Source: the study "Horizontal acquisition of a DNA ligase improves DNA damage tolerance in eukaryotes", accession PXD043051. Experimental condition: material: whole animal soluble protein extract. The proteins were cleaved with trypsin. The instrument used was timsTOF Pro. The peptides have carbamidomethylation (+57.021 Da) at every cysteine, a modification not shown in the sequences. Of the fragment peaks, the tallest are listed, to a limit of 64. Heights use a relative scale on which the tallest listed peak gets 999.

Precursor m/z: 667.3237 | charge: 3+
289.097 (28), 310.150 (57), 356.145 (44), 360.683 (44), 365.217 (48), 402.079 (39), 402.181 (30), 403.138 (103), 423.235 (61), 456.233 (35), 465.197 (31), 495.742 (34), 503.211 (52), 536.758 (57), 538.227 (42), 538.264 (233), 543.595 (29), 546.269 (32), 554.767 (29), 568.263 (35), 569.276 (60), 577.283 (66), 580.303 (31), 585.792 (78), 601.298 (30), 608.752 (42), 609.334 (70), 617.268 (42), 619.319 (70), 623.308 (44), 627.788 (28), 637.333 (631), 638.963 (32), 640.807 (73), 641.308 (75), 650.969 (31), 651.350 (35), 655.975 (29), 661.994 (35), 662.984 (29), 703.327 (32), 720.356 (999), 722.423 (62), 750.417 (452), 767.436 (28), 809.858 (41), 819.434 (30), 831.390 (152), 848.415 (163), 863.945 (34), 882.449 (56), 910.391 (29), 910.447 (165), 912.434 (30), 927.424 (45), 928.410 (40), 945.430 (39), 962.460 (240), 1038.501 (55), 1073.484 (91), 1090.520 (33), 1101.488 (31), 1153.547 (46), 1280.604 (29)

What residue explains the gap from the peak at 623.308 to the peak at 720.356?
The step is 97.048; proline (P) has residue mass 97.053 and matches it.

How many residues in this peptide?
17 residues long.

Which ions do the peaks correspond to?
y3 365.217; y5 623.308; y6 720.356; y6 2+ 360.683; y7 848.415; y8 962.460; y9 1090.520; b3 310.150; b4 423.235; b5 538.264; b6 637.333; b7 750.417; b8 910.447; b9 1038.501; b11 1280.604; b11 2+ 640.807; b16 2+ 927.424; y6-NH3 703.327; y7-NH3 831.390; y8-NH3 945.430; y9-NH3 1073.484; y9-H2O 2+ 536.758; y10-NH3 2+ 617.268; b6-H2O 619.319; b10-NH3 2+ 568.263; b14-NH3 2+ 809.858; a6 609.334; a7 722.423; a8 882.449; int(CQ) 289.097; int(PEE) 356.145; int(LCQ) 402.181; int(CQN) 403.138; int(PEEF) 503.211; b11 2+ isotope 641.308

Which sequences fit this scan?
ATHIDVLCQNQPEEFAK, 99%

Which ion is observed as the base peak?
m/z: 720.356 | Ion: y6 | Description: the last 6 residues (PEEFAK), charge 1+